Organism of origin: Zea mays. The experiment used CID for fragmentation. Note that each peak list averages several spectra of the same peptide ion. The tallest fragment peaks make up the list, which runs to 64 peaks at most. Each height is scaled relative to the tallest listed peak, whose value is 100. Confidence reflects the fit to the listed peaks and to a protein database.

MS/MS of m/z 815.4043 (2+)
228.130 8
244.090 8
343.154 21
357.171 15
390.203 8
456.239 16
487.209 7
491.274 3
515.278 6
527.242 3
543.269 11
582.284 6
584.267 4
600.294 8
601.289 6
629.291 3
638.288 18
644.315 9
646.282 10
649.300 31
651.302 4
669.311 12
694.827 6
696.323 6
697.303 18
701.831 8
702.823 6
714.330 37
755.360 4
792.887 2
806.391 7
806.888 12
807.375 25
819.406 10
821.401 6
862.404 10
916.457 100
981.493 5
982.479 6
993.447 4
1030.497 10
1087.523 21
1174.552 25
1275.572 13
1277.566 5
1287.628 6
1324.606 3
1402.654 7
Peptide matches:
  NLDLSGNPGLC[Carbamidomethyl]VTNR (confidence 0.99)
Molecular formula: C66H112N22O24S | Theoretical neutral mass: 1628.7941 Da | Matched intensity: 70% | Stretches of unproven order: N1-L2, G9-L10, C11-V12, T13-R15
Annotation:
390.203 y3
649.300 y5
819.406 y7
916.457 y8
1030.497 y9
1087.523 y10
1174.552 y11
1287.628 y12
644.315 y12^2
1402.654 y13
701.831 y13^2
228.130 b2
343.154 b3
456.239 b4
543.269 b5
600.294 b6
714.330 b7
981.493 b10
582.284 b6-18
696.323 b7-18
697.303 b7-17
1324.606 b13-17
515.278 a5
806.391 prec-18^2
806.888 prec-17^2
601.289 b6 13C